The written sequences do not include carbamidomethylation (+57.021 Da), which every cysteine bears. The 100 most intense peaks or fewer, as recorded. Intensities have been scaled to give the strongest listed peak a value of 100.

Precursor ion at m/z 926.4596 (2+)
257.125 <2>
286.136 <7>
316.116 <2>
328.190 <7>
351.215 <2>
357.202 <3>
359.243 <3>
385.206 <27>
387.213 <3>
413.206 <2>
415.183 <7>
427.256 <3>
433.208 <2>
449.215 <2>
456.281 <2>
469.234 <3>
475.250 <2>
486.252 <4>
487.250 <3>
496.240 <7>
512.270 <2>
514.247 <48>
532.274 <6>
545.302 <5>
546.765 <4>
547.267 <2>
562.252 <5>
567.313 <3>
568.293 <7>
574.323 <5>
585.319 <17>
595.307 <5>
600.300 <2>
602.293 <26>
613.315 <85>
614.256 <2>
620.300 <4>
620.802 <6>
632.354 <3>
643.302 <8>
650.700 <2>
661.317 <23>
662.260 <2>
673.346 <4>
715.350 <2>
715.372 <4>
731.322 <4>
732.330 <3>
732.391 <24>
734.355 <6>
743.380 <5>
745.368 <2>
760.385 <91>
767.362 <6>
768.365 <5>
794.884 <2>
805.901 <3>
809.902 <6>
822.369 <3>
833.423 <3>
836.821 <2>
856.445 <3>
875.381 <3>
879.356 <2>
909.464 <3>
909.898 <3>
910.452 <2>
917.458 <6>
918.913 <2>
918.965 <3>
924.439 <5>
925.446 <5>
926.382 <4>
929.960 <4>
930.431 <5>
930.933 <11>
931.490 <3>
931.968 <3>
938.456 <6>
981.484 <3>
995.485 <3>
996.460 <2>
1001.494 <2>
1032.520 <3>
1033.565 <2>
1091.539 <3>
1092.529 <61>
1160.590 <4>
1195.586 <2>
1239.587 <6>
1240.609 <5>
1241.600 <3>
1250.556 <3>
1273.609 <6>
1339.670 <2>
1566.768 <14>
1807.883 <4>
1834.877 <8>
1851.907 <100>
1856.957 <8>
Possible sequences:
1) GEVVEVFPAYSEGEAIR (almost certain)
Mods: none | Molecular formula: C83H126N20O28 | Bond coverage: 11 of 16 | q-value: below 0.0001 | Source protein: UvrABC system protein B (uvrB, B2ULI9) | Position in protein: 196-212 | Observed mass: 1850.905 Da | Residues whose order the peaks leave open: G1-E2, S11-E12, G13-E14, A15-R17
Ions assigned:
mz,ion
286.136,b3
359.243,y3
385.206,b4
475.250,internal VEVF
486.252,a5
496.240,b5-H2O
514.247,b5
545.302,y5
546.765,y10++
547.267,y10++ isotope
585.319,a6
595.307,b6-H2O
613.315,b6
620.300,y11++
620.802,y11++ isotope
661.317,y12-NH3++
732.391,a7
734.355,y13++
760.385,b7
833.423,y15++
910.452,b9-H2O
917.458,parent-H2O++
924.439,y8
925.446,y8 isotope
995.485,y9
1091.539,b10
1092.529,y10
1239.587,y11
1566.768,y14
1851.907,parent

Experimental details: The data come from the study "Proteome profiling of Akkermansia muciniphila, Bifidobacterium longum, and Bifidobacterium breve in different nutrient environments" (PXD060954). Sample from Akkermansia muciniphila ATCC BAA-835. Experimental condition: strain: ATCC BAA-835; treatment: monoculture; medium: BHI base medium; material: cell pellet; time: 24 h. The peptides come from proteins digested with trypsin. For these measurements the instrument was timsTOF Pro.